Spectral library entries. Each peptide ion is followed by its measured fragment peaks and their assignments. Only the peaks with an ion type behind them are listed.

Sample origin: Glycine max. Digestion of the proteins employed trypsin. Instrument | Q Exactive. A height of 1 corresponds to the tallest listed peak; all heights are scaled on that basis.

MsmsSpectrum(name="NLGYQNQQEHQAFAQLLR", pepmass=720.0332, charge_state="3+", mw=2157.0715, peak_list=[
    (171.113, 0.063, "LG internal"),
    (175.120, 0.436, "y_1"),
    (193.097, 0.080, "GY-CO internal"),
    (199.181, 0.106, "LL-CO internal"),
    (200.140, 1.000, "a_2"),
    (211.108, 0.134, "b_2-NH3"),
    (219.113, 0.135, "AF internal"),
    (221.092, 0.070, "GY internal"),
    (227.176, 0.070, "LL internal"),
    (228.135, 0.649, "b_2"),
    (243.108, 0.062, "QN internal"),
    (285.156, 0.250, "b_3"),
    (288.204, 0.124, "y_2"),
    (292.129, 0.067, "YQ internal"),
    (529.349, 0.067, "y_4"),
    (600.386, 0.320, "y_5"),
    (747.446, 0.205, "y_6"),
    (818.494, 0.474, "y_7"),
    (929.520, 0.080, "y_8-NH3"),
    (946.548, 0.342, "y_8"),
    (1083.613, 0.336, "y_9"),
    (1212.649, 0.261, "y_10"),
    (1340.701, 0.132, "y_11")
])
Estimated probability: 0.99

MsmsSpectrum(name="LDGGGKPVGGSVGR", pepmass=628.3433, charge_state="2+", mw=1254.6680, peak_list=[
    (112.087, 0.021, "imm(R-NH3)"),
    (158.093, 0.023, "y_1-NH3"),
    (175.118, 0.103, "y_1"),
    (201.123, 0.050, "a_2"),
    (229.119, 0.058, "b_2"),
    (230.077, 0.019, "DGG internal"),
    (243.145, 0.051, "GGK internal"),
    (286.141, 0.021, "b_3"),
    (287.098, 0.086, "DGGG internal"),
    (300.167, 0.018, "GGGK internal"),
    (311.170, 0.019, "PVGG internal"),
    (475.261, 0.027, "y_5"),
    (514.287, 0.073, "y_12(2+)"),
    (532.286, 0.128, "y_6"),
    (571.804, 0.021, "y_13(2+)"),
    (631.351, 0.068, "y_7"),
    (710.389, 0.029, "y_8-H2O"),
    (711.378, 0.027, "y_8-NH3"),
    (728.406, 1.000, "y_8"),
    (856.499, 0.018, "y_9"),
    (1027.558, 0.061, "y_12")
])
Estimated probability: 0.99